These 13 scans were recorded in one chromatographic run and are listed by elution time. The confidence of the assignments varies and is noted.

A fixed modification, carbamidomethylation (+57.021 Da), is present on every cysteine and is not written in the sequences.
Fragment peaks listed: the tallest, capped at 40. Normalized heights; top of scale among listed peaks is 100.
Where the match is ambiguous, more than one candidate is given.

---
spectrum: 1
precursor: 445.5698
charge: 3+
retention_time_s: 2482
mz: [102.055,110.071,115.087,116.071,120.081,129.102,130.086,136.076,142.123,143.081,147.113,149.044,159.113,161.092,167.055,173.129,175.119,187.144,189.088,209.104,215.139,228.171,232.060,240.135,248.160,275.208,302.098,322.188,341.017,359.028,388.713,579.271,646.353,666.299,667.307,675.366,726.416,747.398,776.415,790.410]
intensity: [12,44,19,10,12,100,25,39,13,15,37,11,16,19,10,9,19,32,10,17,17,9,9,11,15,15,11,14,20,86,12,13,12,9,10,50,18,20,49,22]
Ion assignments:
m/z 102.055: Imm-E
m/z 129.102: y1-H2O
m/z 130.086: y1-NH3
m/z 147.113: y1
m/z 159.113: a2
m/z 388.713: y7^2
m/z 675.366: y6
m/z 776.415: y7
Peptide candidates: {"VSQMITQALESK": 0.60, "another sequence or form": 0.40}

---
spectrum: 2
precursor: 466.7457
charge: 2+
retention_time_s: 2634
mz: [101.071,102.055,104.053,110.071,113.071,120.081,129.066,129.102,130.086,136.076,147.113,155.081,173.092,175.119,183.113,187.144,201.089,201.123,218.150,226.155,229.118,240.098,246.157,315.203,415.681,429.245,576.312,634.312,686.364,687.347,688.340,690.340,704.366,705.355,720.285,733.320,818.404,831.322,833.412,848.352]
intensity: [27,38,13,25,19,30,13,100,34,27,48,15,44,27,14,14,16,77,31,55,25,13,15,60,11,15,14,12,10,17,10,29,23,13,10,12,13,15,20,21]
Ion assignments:
m/z 101.071: Imm-Q
m/z 102.055: Imm-E
m/z 120.081: Imm-F
m/z 201.123: a2
m/z 218.150: y2
m/z 229.118: b2
m/z 315.203: y3
m/z 429.245: y4
m/z 576.312: y5
m/z 687.347: y6-NH3
m/z 704.366: y6
m/z 833.412: y7
Peptide candidates: {"VEQFNPKA": 0.98}

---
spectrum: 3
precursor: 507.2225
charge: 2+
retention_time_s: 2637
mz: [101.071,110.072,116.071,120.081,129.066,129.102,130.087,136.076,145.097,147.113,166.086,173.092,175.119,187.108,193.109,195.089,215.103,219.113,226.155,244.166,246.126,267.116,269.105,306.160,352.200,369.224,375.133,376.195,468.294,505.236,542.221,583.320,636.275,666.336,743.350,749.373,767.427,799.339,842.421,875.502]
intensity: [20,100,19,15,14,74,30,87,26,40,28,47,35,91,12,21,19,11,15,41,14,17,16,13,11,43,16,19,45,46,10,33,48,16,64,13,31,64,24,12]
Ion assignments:
m/z 136.076: Imm-Y
m/z 175.119: y1
m/z 187.108: a2
m/z 215.103: b2
m/z 376.195: y3
m/z 505.236: y4
m/z 636.275: y5
m/z 799.339: y6
Peptide candidates: {"DVYMESNR": 0.90}
Likely also present: TAVCDVPPR [z=2] - b2 173.092, y3 369.224, y4 468.294, y5 583.320, y6 743.350, y7 842.421

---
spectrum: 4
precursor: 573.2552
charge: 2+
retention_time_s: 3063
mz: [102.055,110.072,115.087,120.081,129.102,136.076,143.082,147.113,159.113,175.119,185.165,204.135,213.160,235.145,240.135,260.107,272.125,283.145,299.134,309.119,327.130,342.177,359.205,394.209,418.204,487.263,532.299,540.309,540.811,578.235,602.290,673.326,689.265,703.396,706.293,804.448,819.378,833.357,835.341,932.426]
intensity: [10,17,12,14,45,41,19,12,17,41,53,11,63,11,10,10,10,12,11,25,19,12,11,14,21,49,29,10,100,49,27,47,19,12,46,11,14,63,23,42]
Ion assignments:
m/z 102.055: Imm-E
m/z 175.119: y1
m/z 299.134: a4
m/z 309.119: b4-H2O
m/z 327.130: b4
m/z 418.204: y4
m/z 578.235: y5
m/z 689.265: y6-NH3
m/z 706.293: y6
m/z 819.378: y7
Peptide candidates: {"(pyro)-QGASLQCGGER": 0.90}
Likely also present: VLVCADGAPSR [z=2] - b2 213.160, y3 359.205, y5 487.263, y6 602.290, y7 673.326, y8 833.357, y9 932.426

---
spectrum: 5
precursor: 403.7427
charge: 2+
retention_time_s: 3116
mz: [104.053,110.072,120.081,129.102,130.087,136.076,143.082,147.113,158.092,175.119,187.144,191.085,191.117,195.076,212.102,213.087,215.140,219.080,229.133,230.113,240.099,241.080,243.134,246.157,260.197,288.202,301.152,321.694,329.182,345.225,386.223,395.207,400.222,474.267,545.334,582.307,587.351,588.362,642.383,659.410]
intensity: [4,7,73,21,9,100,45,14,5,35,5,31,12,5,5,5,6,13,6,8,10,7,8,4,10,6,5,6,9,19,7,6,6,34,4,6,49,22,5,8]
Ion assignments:
m/z 120.081: Imm-F
m/z 129.102: y1-H2O
m/z 130.087: y1-NH3
m/z 147.113: y1
m/z 191.117: a2
m/z 260.197: y2
m/z 301.152: internal-ATQ
m/z 321.694: y6-NH3^2
m/z 329.182: internal-TQV
m/z 400.222: internal-ATQV
m/z 588.362: y5
m/z 642.383: y6-NH3
m/z 659.410: y6
Peptide candidates: {"FATQVIK": 0.80, "another sequence or form": 0.20}

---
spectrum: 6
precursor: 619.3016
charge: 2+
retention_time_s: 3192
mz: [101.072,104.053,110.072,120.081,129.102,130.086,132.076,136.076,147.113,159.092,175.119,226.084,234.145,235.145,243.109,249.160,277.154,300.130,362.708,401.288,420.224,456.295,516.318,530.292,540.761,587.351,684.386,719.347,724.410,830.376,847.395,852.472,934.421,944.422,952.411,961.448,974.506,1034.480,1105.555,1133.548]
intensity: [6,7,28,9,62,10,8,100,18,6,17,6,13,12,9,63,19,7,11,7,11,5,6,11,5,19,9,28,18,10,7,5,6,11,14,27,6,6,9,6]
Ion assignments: no ion series assigned
Peptide candidates: no peptide assigned

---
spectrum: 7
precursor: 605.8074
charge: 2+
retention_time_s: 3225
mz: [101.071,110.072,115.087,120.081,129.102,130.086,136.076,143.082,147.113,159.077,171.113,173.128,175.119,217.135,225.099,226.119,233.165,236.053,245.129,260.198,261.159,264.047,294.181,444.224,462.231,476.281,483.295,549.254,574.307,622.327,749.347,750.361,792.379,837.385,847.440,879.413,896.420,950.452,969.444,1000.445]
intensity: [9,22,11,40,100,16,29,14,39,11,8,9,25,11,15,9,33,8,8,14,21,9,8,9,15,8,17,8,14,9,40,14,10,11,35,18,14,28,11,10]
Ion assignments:
m/z 120.081: Imm-F
m/z 175.119: y1
m/z 233.165: a2
m/z 261.159: b2
m/z 476.281: y4
m/z 792.379: y8
m/z 879.413: y9
m/z 950.452: y10
Peptide candidates: {"FLASGSGDTTVR": 0.90}

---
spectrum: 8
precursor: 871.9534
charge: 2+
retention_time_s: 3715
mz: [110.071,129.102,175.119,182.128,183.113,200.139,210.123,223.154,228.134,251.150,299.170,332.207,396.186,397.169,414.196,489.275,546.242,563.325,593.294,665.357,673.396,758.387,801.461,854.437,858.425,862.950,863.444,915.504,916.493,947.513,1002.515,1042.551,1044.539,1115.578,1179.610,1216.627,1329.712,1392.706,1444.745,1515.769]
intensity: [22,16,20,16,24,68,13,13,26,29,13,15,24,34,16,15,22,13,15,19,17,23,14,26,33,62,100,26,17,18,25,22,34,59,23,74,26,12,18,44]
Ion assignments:
m/z 129.102: y1-H2O
m/z 200.139: a2
m/z 210.123: b2-H2O
m/z 228.134: b2
m/z 299.170: b3
m/z 396.186: b4-H2O
m/z 397.169: b4-NH3
m/z 414.196: b4
m/z 665.357: y11^2
m/z 758.387: y13^2
m/z 862.950: precursor-H2O^2
m/z 863.444: precursor-NH3^2
m/z 1042.551: b9
m/z 1216.627: y10
m/z 1329.712: y11
m/z 1444.745: y12
m/z 1515.769: y13
Peptide candidates: {"NLADLFRPDGPRM(ox)PK": 0.65, "another sequence or form": 0.35}

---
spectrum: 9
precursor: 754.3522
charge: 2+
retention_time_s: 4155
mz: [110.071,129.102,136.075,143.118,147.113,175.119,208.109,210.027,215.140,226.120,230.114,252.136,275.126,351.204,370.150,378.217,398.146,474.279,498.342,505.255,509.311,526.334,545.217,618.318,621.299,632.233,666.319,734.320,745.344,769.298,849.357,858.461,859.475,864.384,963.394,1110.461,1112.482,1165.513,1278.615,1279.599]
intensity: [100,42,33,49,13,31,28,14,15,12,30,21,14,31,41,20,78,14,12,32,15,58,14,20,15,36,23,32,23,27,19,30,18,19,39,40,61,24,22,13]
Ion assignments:
m/z 175.119: y1
m/z 230.114: b2
m/z 666.319: y6
m/z 1165.513: y11
m/z 1278.615: y12
Peptide candidates: {"TQLGDNNVGSEAFR": 0.45, "another sequence or form": 0.55}

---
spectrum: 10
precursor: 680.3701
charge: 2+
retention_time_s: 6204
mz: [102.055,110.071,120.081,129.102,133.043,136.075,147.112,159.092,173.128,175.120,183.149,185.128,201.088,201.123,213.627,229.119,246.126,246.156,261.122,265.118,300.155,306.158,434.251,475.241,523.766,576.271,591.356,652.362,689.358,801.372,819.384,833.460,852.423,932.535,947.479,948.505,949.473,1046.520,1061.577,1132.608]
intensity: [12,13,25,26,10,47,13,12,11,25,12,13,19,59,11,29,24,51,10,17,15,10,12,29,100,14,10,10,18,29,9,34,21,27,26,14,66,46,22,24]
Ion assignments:
m/z 136.075: Imm-Y
m/z 173.128: a2
m/z 175.120: y1
m/z 201.123: b2
m/z 246.156: y2
m/z 261.122: internal-PY
m/z 475.241: y8^2
m/z 523.766: y9^2
m/z 576.271: y5
m/z 689.358: y6
m/z 852.423: y7
m/z 949.473: y8
m/z 1046.520: y9
Peptide candidates: {"LSLPPYLTNDAR": 0.99}
Likely also present: DIAEVNQFGVIR [z=2] - b2 229.119, b3 300.155, y7 833.460, y8 932.535, y9 1061.577, y10 1132.608

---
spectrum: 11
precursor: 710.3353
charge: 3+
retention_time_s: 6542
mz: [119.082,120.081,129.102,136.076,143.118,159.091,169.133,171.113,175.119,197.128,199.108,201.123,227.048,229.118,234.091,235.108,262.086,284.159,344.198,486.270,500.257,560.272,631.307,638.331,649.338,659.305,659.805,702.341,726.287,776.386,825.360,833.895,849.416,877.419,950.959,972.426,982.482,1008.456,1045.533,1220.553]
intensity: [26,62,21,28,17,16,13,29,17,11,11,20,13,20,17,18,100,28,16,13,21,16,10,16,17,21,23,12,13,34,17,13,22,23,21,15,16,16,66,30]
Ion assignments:
m/z 120.081: Imm-F
m/z 136.076: Imm-Y
m/z 175.119: y1
m/z 201.123: a2
m/z 229.118: b2
m/z 500.257: y9^2
m/z 638.331: y11^2
m/z 776.386: y13^2
m/z 833.895: y14^2
m/z 877.419: y15^2
m/z 982.482: y9-NH3
m/z 1008.456: y17^2
Peptide candidates: {"IDFSDFEYIPNNTANGRR": 0.90}

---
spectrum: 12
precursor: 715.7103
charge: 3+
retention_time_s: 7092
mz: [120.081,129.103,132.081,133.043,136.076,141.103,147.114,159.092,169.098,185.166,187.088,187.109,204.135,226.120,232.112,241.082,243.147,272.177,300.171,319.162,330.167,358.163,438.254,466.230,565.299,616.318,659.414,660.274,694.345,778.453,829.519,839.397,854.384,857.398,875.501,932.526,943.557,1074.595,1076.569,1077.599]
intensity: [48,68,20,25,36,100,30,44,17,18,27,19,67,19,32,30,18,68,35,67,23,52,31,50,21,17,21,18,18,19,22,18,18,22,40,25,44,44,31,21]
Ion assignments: no ion series assigned
Peptide candidates: unassigned

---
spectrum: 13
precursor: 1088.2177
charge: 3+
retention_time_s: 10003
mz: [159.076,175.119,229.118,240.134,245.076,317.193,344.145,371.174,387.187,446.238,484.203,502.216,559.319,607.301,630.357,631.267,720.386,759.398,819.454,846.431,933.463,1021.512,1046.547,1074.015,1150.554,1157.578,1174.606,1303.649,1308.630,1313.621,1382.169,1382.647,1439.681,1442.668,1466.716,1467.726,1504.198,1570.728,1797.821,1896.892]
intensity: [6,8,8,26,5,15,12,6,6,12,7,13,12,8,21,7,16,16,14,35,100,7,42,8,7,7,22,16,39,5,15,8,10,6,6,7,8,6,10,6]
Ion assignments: no ion series assigned
Peptide candidates: no confident match

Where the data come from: Material from Dreissena rostriformis bugensis was analysed. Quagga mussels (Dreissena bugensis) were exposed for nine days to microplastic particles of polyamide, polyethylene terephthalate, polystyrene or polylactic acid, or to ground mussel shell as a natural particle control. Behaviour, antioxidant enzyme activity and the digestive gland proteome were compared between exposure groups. Sample details: material: digestive gland. The proteins had been digested by trypsin. Data were collected on Q Exactive HF-X.